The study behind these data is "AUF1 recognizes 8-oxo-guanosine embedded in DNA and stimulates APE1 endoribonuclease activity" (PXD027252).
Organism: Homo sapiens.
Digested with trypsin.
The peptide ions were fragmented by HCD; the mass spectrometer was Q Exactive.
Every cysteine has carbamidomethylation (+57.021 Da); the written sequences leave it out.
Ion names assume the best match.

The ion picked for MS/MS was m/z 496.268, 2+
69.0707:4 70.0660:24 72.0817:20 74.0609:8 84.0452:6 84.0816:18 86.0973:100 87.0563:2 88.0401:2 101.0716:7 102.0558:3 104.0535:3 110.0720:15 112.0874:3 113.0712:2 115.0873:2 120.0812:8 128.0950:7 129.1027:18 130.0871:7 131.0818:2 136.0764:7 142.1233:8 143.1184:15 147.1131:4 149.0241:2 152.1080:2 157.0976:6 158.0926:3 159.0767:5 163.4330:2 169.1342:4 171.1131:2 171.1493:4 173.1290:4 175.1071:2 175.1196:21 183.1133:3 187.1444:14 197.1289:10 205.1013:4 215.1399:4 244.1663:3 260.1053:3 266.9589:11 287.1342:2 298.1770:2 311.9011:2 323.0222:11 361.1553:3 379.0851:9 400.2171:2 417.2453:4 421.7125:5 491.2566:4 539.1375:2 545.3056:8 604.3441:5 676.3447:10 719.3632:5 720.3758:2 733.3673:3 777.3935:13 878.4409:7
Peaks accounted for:
74.0609 Imm-T
84.0452 Imm-E-18
86.0973 Imm-L/I
101.0716 Imm-Q
102.0558 Imm-E
104.0535 Imm-M
112.0874 Imm-R-17
158.0926 y1-17
175.1196 y1
187.1444 a2
197.1289 b2-18
215.1399 b2
260.1053 internal-MQ
287.1342 y2-17
298.1770 b3-18
361.1553 internal-TMQ
400.2171 y3-17
417.2453 y3
545.3056 y4
676.3447 y5
777.3935 y6
878.4409 y7
Candidate peptides:
1. ITTMQLER 99%
Matched intensity: 47% | Bonds covered: 6 of 7 | Precursor neutral mass: 990.521 Da | Residues whose order the peaks leave open: L6-E7